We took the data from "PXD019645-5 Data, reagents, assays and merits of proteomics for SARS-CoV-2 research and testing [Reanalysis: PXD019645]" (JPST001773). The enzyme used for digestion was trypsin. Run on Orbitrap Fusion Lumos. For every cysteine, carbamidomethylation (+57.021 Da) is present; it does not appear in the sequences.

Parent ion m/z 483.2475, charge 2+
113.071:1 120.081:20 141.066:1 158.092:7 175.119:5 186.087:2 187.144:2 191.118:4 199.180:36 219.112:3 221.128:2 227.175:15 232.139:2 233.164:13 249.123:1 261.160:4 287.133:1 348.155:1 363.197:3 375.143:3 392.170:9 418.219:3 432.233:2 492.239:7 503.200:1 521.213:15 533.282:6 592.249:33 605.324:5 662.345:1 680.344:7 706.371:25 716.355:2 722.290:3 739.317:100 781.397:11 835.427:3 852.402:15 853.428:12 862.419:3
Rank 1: ILFAECGR
Certainty: very strong, 99%
Modified residues: only the fixed ones | Calculated monoisotopic mass: 964.4800 Da | Intensity explained: 74% | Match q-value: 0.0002 | Precursor neutral mass: 964.480 Da | Order not shown by the fragments: none
Annotation:
120.081 immonium F
158.092 y1-NH3
175.119 y1
191.118 int FA-CO
199.180 a2
219.112 int FA
227.175 b2
232.139 y2
233.164 int LF-CO
261.160 int LF
348.155 int FAE
375.143 y3-NH3
392.170 y3
503.200 y4-H2O
521.213 y4
592.249 y5
722.290 y6-NH3
739.317 y6
852.402 y7